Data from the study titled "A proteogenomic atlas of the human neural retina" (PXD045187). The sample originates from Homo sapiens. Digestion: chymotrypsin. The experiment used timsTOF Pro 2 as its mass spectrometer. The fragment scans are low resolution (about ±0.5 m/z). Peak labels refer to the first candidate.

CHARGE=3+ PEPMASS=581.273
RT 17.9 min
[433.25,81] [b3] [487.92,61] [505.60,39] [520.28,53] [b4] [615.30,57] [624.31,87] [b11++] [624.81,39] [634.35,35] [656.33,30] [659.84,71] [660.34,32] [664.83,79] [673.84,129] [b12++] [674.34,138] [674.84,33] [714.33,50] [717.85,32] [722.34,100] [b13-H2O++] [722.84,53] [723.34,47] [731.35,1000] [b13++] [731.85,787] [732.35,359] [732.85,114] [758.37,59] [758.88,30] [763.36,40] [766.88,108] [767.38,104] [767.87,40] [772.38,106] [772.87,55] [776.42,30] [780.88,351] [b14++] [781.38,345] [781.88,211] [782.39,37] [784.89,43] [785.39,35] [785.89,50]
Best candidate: EFRSPKENDSGVDVY, probability 0.99
Mods: none
Theoretical neutral mass: 1740.7955 Da
Cleavages seen: 6 of 14
Order taken from the database: E1-R3, P5-G11